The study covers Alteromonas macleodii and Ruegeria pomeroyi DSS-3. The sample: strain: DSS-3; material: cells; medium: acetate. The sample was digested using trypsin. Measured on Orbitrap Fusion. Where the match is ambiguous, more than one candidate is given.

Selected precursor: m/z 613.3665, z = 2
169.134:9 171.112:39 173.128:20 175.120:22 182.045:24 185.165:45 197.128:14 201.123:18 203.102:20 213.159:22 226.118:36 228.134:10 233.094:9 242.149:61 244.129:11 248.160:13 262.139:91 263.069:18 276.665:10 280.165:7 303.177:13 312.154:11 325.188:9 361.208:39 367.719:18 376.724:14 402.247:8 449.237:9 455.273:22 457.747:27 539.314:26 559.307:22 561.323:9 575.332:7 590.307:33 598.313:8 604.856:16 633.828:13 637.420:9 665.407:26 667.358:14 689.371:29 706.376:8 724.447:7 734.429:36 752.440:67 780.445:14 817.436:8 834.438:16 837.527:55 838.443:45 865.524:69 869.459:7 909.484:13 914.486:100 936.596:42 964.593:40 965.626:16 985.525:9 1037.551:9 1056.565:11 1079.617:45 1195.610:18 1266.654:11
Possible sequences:
- RINAPLSIVDK: secure, 99%
Modified residues: none
Monoisotopic mass: 1224.7190 Da
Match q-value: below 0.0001
Protein match: Ribose-phosphate pyrophosphokinase (prs, Q5LNP4)
Position in protein: 194-204
Measured neutral mass: 1224.718 Da
Identified fragments: 262.139 [y2]; 361.208 [y3]; 561.323 [y5]; 455.273 [b4]; 276.665 [b5^2+]; 665.407 [b6]; 752.440 [b7]; 376.724 [b7^2+]; 865.524 [b8]; 964.593 [b9]; 1079.617 [b10]; 244.129 [y2-18]; 734.429 [b7-18]; 367.719 [b7-18^2+]; 724.447 [a7]; 837.527 [a8]; 936.596 [a9]; 604.856 [parent-17^2+]